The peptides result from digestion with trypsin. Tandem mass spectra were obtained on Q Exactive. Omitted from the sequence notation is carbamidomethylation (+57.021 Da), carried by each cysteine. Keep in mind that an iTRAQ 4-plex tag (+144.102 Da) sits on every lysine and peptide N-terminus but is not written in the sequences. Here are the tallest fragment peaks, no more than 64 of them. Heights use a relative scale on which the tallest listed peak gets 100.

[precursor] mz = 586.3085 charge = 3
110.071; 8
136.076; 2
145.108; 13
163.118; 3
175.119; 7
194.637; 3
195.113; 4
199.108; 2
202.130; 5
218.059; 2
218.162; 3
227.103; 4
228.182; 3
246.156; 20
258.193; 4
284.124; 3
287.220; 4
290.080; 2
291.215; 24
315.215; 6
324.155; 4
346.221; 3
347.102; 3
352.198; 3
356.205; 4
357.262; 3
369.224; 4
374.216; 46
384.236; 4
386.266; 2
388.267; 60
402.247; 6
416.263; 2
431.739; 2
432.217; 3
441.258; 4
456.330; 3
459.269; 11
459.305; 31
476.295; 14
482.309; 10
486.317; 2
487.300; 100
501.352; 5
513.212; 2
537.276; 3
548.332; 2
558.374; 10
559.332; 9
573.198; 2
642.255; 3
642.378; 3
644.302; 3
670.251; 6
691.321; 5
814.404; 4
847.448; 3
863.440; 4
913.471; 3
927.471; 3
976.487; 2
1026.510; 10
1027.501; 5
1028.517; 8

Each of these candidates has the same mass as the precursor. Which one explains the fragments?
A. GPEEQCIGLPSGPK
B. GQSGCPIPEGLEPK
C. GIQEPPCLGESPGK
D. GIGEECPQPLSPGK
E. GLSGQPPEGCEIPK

Which one? E, GLSGQPPEGCEIPK.

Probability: 99%
Peak assignments: 145.108 tag ion | 194.637 y2²⁺ | 202.130 b1 | 284.124 int PEG | 287.220 a2 | 291.215 y1 | 315.215 b2 | 324.155 int PPE | 347.102 int EGC | 384.236 b3-H2O | 388.267 y2 | 402.247 b3 | 441.258 b4-H2O | 459.269 b4 | 501.352 y3 | 537.276 y8²⁺ | 573.198 int PEGCE | 670.251 int PPEGCE | 847.448 y6 | 976.487 y7